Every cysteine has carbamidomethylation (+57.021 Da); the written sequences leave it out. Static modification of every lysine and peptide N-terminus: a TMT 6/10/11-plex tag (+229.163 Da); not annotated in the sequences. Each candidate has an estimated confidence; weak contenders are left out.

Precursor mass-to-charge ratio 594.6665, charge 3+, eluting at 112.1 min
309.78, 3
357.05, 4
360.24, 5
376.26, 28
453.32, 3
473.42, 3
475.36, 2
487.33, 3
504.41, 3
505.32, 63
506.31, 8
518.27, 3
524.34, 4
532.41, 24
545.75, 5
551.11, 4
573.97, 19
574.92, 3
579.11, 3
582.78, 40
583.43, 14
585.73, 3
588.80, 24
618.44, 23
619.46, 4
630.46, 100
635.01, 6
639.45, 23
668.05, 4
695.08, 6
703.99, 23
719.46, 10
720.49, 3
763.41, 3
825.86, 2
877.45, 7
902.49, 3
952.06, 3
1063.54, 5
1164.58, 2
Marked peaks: 630.46 = b(9)-H2O(2+), 505.32 = y(2), 582.78 = b(8)(2+), 376.26 = y(1), 588.80 = prec-H2O(3+), 532.41 = b(7)(2+), 639.45 = b(9)(2+), 618.44 = y(3), 703.99 = b(10)(2+), 573.97 = b(8)-H2O(2+), 719.46 = y(4), 506.31 = y(2) M+1, 877.45 = b(6), 1063.54 = b(7), 360.24 = y(4)(2+), 545.75 = y(7)(2+), 619.46 = y(3) M+1, 763.41 = b(5), 487.33 = y(2)-H2O, 453.32 = y(5)(2+), 720.49 = y(4) M+1, 309.78 = y(3)(2+), 1164.58 = b(8)
Best match: EYLGANWTLEK, confident
Modified residues: only the fixed ones
Chemical formula: C77[13C]8H130N16[15N]2O23
Calculated monoisotopic mass: 1780.9765 Da
Error: +0.6 ppm
Explained intensity: 86%
Bond coverage: 7 of 10
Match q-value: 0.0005
Source protein: Nuclear pore complex protein Nup107 (NUP107, P57740)
Taxon: Homo sapiens

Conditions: Taxonomy: Homo sapiens. The sample: strain: SH-SY5Y; material: cell lysate; extract: streptavidin enrichment of probe-labelled proteins. Proteolytic enzyme: trypsin. Data were collected with CID fragmentation on Orbitrap Fusion Lumos. MS2 resolution: low (0.5 m/z tolerance).